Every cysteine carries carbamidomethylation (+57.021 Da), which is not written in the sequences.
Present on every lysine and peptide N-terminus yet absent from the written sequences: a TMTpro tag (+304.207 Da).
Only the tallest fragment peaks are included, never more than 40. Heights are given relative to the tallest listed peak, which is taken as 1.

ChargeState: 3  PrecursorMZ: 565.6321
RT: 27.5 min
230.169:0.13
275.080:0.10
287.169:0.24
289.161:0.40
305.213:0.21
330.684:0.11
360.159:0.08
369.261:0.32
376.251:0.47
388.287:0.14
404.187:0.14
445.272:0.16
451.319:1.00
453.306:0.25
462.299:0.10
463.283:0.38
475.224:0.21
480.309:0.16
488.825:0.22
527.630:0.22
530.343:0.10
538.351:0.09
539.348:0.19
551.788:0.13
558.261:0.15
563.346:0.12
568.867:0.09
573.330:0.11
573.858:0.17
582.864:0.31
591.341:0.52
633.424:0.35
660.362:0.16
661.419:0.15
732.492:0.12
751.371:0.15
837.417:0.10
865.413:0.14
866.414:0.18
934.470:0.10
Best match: ASQCNVS(ph)LK 99%
Modifications: phosphorylation on S7
Molecular formula: C56[13C]14H122N15[15N]4O24PS
Monoisotopic mass: 1693.8720 Da
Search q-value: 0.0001
Taxon: Homo sapiens
Measured neutral mass: 1693.874 Da
Peak annotations: {"275.080": "int(CN)", "305.213": "whole tag", "376.251": "b1", "445.272": "b2-H2O", "451.319": "y1", "463.283": "b2", "563.346": "a3", "573.330": "b3-H2O", "591.341": "b3", "633.424": "y3-H3PO4", "732.492": "y4-H3PO4", "751.371": "b4", "837.417": "a5", "865.413": "b5"}

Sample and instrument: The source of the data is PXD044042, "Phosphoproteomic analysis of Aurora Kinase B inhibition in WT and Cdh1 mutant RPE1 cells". Sample source (organism): Homo sapiens. Sample conditions: strain: RPE1; material: cells; tmt mix: wild type and Cdh1 mutant, barasertib and untreated. Protease used: trypsin. Instrument used: Orbitrap Eclipse. Fragmentation used: HCD.